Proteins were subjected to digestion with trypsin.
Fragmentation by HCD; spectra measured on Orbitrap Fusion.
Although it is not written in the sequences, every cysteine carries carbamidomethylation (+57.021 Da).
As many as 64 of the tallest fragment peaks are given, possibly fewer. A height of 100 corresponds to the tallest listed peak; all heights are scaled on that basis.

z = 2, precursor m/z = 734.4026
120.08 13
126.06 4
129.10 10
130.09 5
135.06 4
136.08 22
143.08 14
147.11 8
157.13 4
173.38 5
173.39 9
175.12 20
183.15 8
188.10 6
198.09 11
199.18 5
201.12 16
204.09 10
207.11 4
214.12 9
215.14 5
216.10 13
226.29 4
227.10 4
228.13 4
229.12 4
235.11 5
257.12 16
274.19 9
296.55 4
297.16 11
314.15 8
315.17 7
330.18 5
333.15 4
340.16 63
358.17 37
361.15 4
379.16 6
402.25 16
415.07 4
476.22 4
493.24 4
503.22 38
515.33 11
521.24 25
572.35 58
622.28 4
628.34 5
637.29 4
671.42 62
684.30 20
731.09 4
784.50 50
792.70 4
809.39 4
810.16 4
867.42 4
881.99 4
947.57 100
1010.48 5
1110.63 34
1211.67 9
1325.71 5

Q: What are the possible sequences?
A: [+43.0058]-VNTYYIVGLQVR, 0.90

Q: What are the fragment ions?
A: 136.08: imm. Y | 143.08: b1 | 175.12: y1 | 188.10: int NT-CO | 198.09: int NT-H2O | 216.10: int NT | 228.13: int QV | 257.12: b2 | 274.19: y2 | 330.18: a3 | 340.16: b3-H2O | 358.17: b3 | 361.15: int NTY-H2O | 379.16: int NTY | 402.25: y3 | 493.24: a4 | 503.22: b4-H2O | 515.33: y4 | 521.24: b4 | 572.35: y5 | 671.42: y6 | 684.30: b5 | 784.50: y7 | 947.57: y8 | 1110.63: y9 | 1211.67: y10 | 1325.71: y11